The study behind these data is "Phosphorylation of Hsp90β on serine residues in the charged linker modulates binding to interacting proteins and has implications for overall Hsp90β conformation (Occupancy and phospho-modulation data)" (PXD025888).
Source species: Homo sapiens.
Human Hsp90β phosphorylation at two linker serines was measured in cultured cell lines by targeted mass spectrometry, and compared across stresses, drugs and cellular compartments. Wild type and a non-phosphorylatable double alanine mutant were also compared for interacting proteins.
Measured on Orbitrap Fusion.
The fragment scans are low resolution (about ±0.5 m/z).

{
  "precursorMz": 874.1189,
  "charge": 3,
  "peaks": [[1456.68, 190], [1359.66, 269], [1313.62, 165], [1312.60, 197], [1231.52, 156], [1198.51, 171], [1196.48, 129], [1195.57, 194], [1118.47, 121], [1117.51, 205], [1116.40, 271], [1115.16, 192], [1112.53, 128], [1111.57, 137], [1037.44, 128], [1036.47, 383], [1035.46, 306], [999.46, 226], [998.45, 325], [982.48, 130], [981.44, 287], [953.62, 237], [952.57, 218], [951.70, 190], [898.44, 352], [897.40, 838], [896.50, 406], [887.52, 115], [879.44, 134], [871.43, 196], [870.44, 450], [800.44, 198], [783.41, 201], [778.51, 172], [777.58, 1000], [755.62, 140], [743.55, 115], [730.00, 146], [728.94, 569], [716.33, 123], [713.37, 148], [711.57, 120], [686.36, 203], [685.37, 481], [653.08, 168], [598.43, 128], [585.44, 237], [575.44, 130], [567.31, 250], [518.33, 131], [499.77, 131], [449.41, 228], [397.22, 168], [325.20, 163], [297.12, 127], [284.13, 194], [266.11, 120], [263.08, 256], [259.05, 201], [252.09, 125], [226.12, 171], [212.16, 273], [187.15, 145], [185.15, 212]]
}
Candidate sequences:
* LSGPQAFDK(+8)NEINSLQSSEGLLEK(+8), 99%
Molecular formula: C100[13C]12H182N26[15N]4O41 | Error: -0.5 ppm | Share of listed intensity explained: 36% | Bonds covered: 12 of 23 | Stretches of unproven order: L1-K9, S18-E19, G20-L21, E23-K24
Peak annotations:
266.11: y_2-H2O
284.13: y_2
397.22: y_3
499.77: y_9²⁺
567.31: y_5
598.43: b_11²⁺
713.37: y_13²⁺ or y_19³⁺
755.62: b_14²⁺
777.58: y_14²⁺
783.41: y_7
870.44: y_8
871.43: y_8 isotope
952.57: b_9
981.44: y_9-NH3
982.48: y_9-NH3 isotope
998.45: y_9
999.46: y_9 isotope
1111.57: y_10
1195.57: b_11
1196.48: b_11 isotope
1198.51: y_11
1312.60: y_12
1313.62: y_12 isotope